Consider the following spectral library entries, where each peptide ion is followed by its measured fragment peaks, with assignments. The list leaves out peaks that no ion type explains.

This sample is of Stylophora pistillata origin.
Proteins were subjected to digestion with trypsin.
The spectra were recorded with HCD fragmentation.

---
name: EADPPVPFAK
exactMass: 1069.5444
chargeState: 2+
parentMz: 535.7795
mz: [120.081, 129.103, 130.086, 147.113, 169.133, 173.091, 183.076, 185.092, 197.128, 201.088, 213.088, 217.133, 218.150, 245.128, 294.181, 298.102, 316.113, 316.164, 329.700, 378.226, 395.157, 462.271, 538.299, 658.392, 755.445]
rel_int: [999, 76, 30, 92, 38, 130, 169, 105, 20, 31, 29, 20, 71, 19, 28, 125, 20, 32, 32, 549, 70, 561, 21, 392, 508]
ann: ["immonium F", "y1-H2O+", "y1-NH3+", "y1+", "internal PV-CO", "a2+", "b2-H2O+", "internal DP-CO", "internal PV", "b2+", "internal DP", "internal PF-CO", "y2+", "internal PF", "internal PPV", "b3-H2O+", "b3+", "internal PFA", "y6++", "y7++", "b4-H2O+", "y4+", "internal PPVPF", "y6+", "y7+"]
Assignment confidence: confident